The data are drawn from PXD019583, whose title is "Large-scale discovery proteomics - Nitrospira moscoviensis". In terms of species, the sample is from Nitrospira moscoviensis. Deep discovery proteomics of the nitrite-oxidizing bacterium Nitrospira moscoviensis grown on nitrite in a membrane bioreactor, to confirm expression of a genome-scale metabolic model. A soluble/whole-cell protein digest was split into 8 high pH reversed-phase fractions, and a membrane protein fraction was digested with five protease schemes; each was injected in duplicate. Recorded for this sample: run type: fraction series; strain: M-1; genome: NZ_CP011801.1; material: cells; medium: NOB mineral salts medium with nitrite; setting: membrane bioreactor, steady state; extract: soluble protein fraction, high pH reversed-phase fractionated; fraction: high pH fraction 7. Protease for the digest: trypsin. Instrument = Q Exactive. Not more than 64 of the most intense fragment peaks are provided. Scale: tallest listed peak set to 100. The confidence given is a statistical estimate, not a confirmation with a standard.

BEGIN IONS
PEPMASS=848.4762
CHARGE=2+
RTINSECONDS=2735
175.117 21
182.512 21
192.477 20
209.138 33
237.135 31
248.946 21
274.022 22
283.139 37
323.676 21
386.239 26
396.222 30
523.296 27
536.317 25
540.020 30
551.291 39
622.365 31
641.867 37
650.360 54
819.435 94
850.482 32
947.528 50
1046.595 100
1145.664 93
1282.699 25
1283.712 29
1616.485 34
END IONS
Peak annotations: 175.117 -> y1 +R, 536.317 -> y4 +TLF, 819.435 -> y7 +PGE, 947.528 -> y8 +K, 1046.595 -> y9 +V, 1145.664 -> y10 +V, 641.867 -> y11++ +H, 551.291 -> b6, 650.360 -> b7 +V, 283.139 -> b4-H2O, 396.222 -> b5-H2O, 523.296 -> a6, 622.365 -> a7, 209.138 -> internal HV-CO, 237.135 -> internal HV
Proposed sequence: AGATIHVVKPGETLFR (prob. 0.90)
Mods: none
Chemical formula: C77H126N22O21
Monoisotopic mass: 1694.9468 Da
Precursor mass error: -5.3 ppm
Bonds covered: 7 of 15
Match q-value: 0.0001
Protein: LysM domain-containing protein (NITMOv2_2298, A0A0K2GCW8)
Precursor neutral mass: 1694.938 Da